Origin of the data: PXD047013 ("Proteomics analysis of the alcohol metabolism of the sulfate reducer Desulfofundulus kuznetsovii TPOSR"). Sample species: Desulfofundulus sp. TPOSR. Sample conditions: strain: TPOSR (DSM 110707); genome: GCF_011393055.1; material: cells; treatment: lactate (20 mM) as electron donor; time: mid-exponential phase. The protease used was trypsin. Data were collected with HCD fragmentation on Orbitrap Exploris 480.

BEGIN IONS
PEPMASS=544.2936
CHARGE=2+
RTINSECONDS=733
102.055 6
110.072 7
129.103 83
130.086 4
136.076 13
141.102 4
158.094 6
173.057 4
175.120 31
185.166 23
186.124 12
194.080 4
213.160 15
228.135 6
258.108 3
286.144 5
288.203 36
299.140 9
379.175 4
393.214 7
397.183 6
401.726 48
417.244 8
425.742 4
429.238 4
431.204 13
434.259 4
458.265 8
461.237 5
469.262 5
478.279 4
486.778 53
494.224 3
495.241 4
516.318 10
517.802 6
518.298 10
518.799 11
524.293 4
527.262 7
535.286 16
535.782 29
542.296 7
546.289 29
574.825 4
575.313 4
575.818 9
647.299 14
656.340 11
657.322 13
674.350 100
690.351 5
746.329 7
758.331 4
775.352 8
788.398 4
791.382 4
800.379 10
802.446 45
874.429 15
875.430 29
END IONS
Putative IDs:
  DGLKQEEIR: confident
Molecular formula: C45H78N14O17
Calculated monoisotopic mass: 1086.5669 Da
Share of listed intensity explained: 55%
Bond coverage: 8 of 8
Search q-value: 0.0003
Peaks accounted for: E immonium 102.055 | y1-NH3 158.094 | b2 173.057 | y1 175.120 | QE internal 258.108 | b3 286.144 | y2 288.203 | y6-NH3++ 393.214 | y6++ 401.726 | y3 417.244 | y7++ 458.265 | y8++ 486.778 | precursor-H2O++ 535.286 | precursor-NH3++ 535.782 | b5 542.296 | y4 546.289 | y5-H2O 656.340 | y5-NH3 657.322 | y5 674.350 | b7 800.379 | y6 802.446